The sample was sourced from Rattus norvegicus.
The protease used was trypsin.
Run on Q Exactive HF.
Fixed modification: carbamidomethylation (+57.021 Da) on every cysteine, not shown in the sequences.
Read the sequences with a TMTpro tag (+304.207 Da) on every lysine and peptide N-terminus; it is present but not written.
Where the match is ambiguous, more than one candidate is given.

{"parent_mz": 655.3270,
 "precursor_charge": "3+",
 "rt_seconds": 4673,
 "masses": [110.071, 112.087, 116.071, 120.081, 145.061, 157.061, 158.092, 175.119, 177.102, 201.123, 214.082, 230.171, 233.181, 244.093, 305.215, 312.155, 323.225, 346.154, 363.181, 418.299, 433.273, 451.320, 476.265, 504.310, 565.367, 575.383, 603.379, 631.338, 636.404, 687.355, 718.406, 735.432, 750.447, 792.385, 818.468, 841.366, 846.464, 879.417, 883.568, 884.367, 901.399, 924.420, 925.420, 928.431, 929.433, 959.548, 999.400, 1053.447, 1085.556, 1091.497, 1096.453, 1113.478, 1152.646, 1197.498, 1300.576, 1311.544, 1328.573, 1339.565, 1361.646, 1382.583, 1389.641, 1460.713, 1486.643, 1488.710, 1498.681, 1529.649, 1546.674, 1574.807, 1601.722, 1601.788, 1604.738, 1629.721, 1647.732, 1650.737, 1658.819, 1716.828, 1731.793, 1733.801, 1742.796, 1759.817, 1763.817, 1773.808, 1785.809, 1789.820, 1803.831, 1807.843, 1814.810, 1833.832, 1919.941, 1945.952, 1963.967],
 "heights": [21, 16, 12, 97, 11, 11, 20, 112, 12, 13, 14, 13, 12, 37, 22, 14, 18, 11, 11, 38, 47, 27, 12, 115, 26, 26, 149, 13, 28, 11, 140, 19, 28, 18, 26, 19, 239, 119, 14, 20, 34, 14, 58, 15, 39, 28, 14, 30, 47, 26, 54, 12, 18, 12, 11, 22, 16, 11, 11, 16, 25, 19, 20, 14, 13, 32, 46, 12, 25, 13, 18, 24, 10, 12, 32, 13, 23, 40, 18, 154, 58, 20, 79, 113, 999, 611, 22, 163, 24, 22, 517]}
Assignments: 175.119 y1 +R, 363.181 y3 +GM, 476.265 y4 +L, 792.385 y7 +GCV, 879.417 y8 +S, 1113.478 y10 +PD(na), 1328.573 y12 +NT, 1546.674 y14 +FA, 418.299 b1 +I, 565.367 b2 +F, 636.404 b3 +A, 750.447 b4 +N, 1085.556 b7 +TPD(na), 1389.641 b10 +SGC, 1488.710 b11 +V, 1601.788 b12 +L, 1658.819 b13 +G, 158.092 y1-NH3, 346.154 y3-NH3, 999.400 y9-NH3, 1096.453 y10-NH3, 1197.498 y11-NH3, 1311.544 y12-NH3, 1382.583 y13-NH3, 1529.649 y14-NH3, 1361.646 a10, 1460.713 a11, 1963.967 p, 112.087 imm R-NH3, 120.081 imm F, 305.215 intact tag
Candidate sequences: {"IFANTPDSGCVLGMR with a sodium ion in place of a proton (+21.982 Da); the site is not settled": 0.90}
From protein: ATP-dependent 6-phosphofructokinase, muscle type (Pfkm, P47858)
Position in protein: 700-714
Neutral mass: 1962.959 Da